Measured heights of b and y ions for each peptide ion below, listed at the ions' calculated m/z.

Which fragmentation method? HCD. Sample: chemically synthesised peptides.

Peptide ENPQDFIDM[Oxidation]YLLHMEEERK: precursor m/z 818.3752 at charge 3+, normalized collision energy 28
147.113: 86 y1,
244.093: 387 b2,
303.214: 54 y2,
341.146: 649 b3,
432.257: 72 y3,
479.724: 84 y7++,
536.266: 61 y8++,
690.342: 56 y5,
747.858: 218 y11++,
805.371: 549 y12++,
821.382: 196 y6,
861.913: 576 y13++,
935.447: 646 y14++,
958.441: 201 y7,
992.961: 822 y15++,
1056.990: 263 y16++,
1071.525: 160 y8,
1105.516: 1000 y17++,
1184.609: 71 y9

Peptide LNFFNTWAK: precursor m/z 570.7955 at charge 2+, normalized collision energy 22
147.113: 68 y1,
218.150: 66 y2,
228.134: 677 b2,
375.203: 180 b3,
383.698: 6 y6++,
404.229: 56 y3,
457.232: 117 y7++,
505.277: 66 y4,
514.253: 84 y8++,
522.271: 16 b4,
619.320: 288 y5,
636.314: 13 b5,
737.362: 5 b6,
766.388: 439 y6,
913.457: 1000 y7,
923.441: 18 b7,
994.478: 12 b8,
1027.500: 228 y8

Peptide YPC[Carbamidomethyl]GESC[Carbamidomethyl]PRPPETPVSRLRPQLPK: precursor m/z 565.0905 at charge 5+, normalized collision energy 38
147.113: 314 y1,
244.166: 333 y2,
261.123: 142 b2,
357.250: 39 y3,
421.154: 80 b3,
430.938: 48 y11+++,
464.621: 82 y12+++,
572.337: 129 y15+++,
624.371: 52 y16+++,
645.904: 193 y11++,
656.722: 864 y17+++,
696.428: 222 y12++,
710.065: 319 y18+++,
739.076: 1000 y19+++,
782.090: 350 y20+++,
801.097: 629 y21+++,
809.475: 122 y14++,
854.441: 470 y22+++,
858.002: 376 y15++